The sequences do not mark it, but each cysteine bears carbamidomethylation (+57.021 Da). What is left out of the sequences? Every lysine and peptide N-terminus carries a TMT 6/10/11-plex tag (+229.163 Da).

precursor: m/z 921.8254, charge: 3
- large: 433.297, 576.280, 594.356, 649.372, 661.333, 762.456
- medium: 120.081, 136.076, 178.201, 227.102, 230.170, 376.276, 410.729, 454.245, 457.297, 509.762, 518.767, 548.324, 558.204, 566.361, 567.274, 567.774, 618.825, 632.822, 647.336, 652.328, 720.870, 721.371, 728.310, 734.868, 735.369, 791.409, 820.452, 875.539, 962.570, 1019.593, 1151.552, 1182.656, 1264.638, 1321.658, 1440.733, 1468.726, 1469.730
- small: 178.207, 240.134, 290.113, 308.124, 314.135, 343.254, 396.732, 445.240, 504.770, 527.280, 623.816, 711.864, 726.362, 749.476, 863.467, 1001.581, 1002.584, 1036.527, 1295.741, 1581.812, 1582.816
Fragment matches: 120.081 [imm. F] | 136.076 [imm. Y] | 227.102 [int(PE)] | 230.170 [tag ion] | 290.113 [int(YGS-H2O)] | 308.124 [int(YGS)] | 314.135 [int(PES)] | 343.254 [b1] | 376.276 [y1] | 410.729 [b5++] | 433.297 [y2] | 445.240 [b6-H2O++] | 454.245 [b6++] | 457.297 [b2] | 509.762 [b7-H2O++] | 518.767 [b7++] | 548.324 [y3] | 558.204 [int(PESED)] | 566.361 [a3] | 567.274 [b8-H2O++] | 567.774 [b8-H2O++ iso1] | 576.280 [b8++] | 594.356 [b3] | 623.816 [b9-H2O++] | 632.822 [b9++] | 649.372 [y4] | 652.328 [b10-H2O++] | 661.333 [b10++] | 734.868 [b11++] | 735.369 [b11++ iso1] | 762.456 [y5] | 791.409 [b12++] | 820.452 [b5] | 875.539 [y6] | 962.570 [y7] | 1001.581 [y8-H2O] | 1002.584 [y8-H2O iso1] | 1019.593 [y8] | 1036.527 [b7] | 1151.552 [b8] | 1182.656 [y9] | 1264.638 [b9] | 1295.741 [y10] | 1321.658 [b10] | 1440.733 [a11] | 1468.726 [b11] | 1469.730 [b11 iso1] | 1581.812 [b12] | 1582.816 [b12 iso1]
Assignment: INHPESEDLGFLYGSILTDGK 0.99
Elemental formula: C119[13C]8H197N27[15N]2O39
Precursor mass error: +0.4 ppm
Bond coverage: 19 of 20
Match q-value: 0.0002
Observed mass: 2762.454 Da
Stretches of unproven order: P4-E5

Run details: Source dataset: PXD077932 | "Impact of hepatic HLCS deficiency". Organism(s): Mus musculus. Sample conditions: run type: fraction series; material: liver; genotype: Hlcs floxed; time: 24 h fasted; tmt mix: eGFP-injected control and iCre-injected Hlcs liver knockout; fraction: 6. The proteins had been digested by trypsin. Instrument = Orbitrap Fusion Lumos; fragmentation = HCD.